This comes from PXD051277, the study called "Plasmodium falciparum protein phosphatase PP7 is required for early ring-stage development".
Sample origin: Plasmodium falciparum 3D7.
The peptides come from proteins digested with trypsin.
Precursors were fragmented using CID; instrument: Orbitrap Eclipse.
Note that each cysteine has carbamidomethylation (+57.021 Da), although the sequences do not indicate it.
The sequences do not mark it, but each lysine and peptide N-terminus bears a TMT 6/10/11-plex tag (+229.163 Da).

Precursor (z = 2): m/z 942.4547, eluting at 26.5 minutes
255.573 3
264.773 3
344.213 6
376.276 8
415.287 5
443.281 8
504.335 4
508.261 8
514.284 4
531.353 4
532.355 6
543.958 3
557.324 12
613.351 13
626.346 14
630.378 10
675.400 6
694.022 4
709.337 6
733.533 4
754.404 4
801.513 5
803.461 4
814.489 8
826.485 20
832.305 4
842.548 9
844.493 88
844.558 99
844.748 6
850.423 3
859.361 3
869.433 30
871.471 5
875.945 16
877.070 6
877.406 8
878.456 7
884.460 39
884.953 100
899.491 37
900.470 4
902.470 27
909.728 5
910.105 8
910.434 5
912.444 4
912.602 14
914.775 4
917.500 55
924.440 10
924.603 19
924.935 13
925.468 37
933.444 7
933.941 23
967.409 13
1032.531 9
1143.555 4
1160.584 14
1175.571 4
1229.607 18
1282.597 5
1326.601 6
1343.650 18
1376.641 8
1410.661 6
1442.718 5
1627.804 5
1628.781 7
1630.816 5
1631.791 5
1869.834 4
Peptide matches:
* NVNS[Phospho]QDNQGNQK - secure, 99%
Modifications: phosphorylation on S4
Formula: C67[13C]8H125N22[15N]2O30P
Theoretical neutral mass: 1882.8940 Da
Share of listed intensity explained: 28%
Bond coverage: 10 of 11
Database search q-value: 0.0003
From protein: ATP-dependent RNA helicase DHX57, putative (PF3D7_0310500, O77360)
Position in protein: 2048-2059
Protein's organism: Plasmodium falciparum
Measured neutral mass: 1882.895 Da
Order not shown by the fragments: G9-N10
Assignments:
344.213	b1
376.276	y1
415.287	a2
443.281	b2
504.335	y2
557.324	b3
626.346	b4-H3PO4
675.400	y4
754.404	b5-H3PO4
803.461	y5
869.433	b6-H3PO4
900.470	y6-NH3
917.500	y6
933.444	p-H2O^2+
933.941	p-NH3^2+
967.409	b6
1032.531	y7
1143.555	y8-NH3
1160.584	y8
1229.607	y9-H3PO4
1282.597	b10-H3PO4
1343.650	y10-H3PO4
1410.661	b11-H3PO4
1442.718	y11-H3PO4